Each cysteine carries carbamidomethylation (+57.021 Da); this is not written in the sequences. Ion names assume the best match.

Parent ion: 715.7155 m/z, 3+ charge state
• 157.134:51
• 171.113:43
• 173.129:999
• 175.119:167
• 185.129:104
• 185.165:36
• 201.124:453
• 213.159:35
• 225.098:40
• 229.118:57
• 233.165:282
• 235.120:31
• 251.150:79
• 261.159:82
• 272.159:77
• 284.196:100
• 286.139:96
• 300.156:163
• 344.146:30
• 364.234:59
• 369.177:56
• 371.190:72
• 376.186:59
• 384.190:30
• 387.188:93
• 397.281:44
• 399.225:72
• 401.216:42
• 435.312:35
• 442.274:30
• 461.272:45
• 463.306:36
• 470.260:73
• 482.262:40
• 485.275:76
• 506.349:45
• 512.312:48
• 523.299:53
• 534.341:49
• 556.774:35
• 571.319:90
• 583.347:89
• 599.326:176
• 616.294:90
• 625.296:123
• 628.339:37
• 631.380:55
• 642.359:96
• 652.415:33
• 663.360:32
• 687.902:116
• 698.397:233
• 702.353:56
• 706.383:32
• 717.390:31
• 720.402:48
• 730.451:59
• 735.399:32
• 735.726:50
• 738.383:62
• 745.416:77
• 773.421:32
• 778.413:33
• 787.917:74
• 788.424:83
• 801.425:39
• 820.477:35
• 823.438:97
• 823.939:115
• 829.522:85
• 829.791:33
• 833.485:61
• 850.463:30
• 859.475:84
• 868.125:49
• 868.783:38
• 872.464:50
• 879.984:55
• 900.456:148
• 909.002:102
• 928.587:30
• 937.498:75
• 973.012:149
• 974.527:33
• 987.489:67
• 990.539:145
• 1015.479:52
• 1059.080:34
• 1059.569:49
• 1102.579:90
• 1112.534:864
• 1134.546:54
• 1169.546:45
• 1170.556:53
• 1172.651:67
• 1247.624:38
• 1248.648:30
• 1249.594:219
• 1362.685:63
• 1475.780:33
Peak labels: 175.119 y1 +R, 599.326 y5, 698.397 y6 +V, 900.456 y8 +SD, 1015.479 y9 +D, 1112.534 y10 +P, 556.774 y10++, 1249.594 y11 +H, 625.296 y11++, 1362.685 y12 +L, 738.383 y13++ +L, 787.917 y14++ +V, 823.438 y15++ +A, 879.984 y16++ +L, 937.498 y17++ +D, 973.012 y18++ +A, 201.124 b2 +SL, 272.159 b3 +A, 387.188 b4 +D, 616.294 y11-H2O++, 369.177 b4-H2O, 482.262 b5-H2O, 173.129 a2, 157.134 LA-CO internal, 171.113 AV internal, 185.129 LA internal, 185.165 VL-CO internal, 213.159 VL internal, 229.118 DL internal, 235.120 HP internal, 251.150 LH internal, 284.196 LAV internal, 300.156 LAD internal, 364.234 LLH internal, 397.281 LAVL internal, 399.225 DLAV internal, 463.306 VLLH internal, 788.424 y14++ iso1, 823.939 y15++ iso1
Possible peptides:
* SLADLAVLLHPDSDVPQAQR - 99%
Modifications: none; Elemental formula: C93H153N27O31; Error: +1.0 ppm; Intensity explained: 61%; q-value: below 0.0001; Measured neutral mass: 2144.125 Da; Stretches of unproven order: S1-L2, S13-D14, P16-Q19

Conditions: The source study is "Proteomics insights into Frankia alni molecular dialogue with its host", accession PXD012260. This one is from Frankia alni ACN14a. Proteins were subjected to digestion with trypsin. These spectra were measured on Q Exactive.